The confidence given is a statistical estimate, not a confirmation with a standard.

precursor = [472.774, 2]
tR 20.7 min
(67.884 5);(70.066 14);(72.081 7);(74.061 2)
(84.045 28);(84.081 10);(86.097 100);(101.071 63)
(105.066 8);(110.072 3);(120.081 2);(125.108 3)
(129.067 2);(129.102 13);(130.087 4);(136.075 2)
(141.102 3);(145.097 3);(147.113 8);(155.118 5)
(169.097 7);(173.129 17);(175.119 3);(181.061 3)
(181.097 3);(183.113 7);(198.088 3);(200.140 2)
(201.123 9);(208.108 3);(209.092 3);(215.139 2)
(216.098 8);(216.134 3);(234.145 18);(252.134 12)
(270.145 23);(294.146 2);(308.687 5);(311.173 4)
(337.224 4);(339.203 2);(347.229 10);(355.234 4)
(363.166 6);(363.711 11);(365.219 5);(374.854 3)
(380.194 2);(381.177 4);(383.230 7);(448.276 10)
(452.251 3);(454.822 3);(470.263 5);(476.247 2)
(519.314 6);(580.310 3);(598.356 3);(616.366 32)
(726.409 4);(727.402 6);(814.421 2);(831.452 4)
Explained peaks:
| m/z | ion |
|---|---|
| 147.113 | y1 |
| 234.145 | y2 |
| 347.229 | y3 |
| 448.276 | y4 |
| 519.314 | y5 |
| 616.366 | y6 |
| 308.687 | y6 2+ |
| 831.452 | y8 |
| 201.123 | b2 |
| 129.102 | y1-H2O |
| 130.087 | y1-NH3 |
| 216.134 | y2-H2O |
| 598.356 | y6-H2O |
| 726.409 | y7-H2O |
| 727.402 | y7-NH3 |
| 363.711 | y7-H2O 2+ |
| 183.113 | b2-H2O |
| 311.173 | b3-H2O |
| 580.310 | b6-H2O |
| 173.129 | a2 |
| 141.102 | PA-CO internal |
| 169.097 | PA internal |
| 198.088 | SQ-H2O internal |
| 215.139 | TL internal |
| 216.098 | SQ internal |
| 252.134 | PAT-H2O internal |
| 270.145 | PAT internal |
| 383.230 | PATL internal |
| 470.263 | PATLS internal |
| 70.066 | immonium P |
| 74.061 | immonium T |
| 84.045 | immonium Q-NH3 |
| 84.081 | immonium K-NH3 |
| 86.097 | immonium L/I |
| 101.071 | immonium Q |
Possible peptides:
* LSQPATLSK (confidence 0.99)
Chemical formula: C41H73N11O14
Monoisotopic mass: 943.5338 Da
Intensity explained: 82%
Bonds covered: 8 of 8
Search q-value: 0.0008
Protein match: Vitamin K-dependent protein C (Proc, P31394)
Residues: 306-314
Neutral mass: 943.533 Da

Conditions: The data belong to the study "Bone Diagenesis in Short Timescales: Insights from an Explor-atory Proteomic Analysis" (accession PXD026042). Origin (species): Rattus rattus. Conditions of this sample: material: limb bone; extract: acid-insoluble guanidine hydrochloride extract. Protease for the digest: trypsin. The instrument was Q Exactive HF.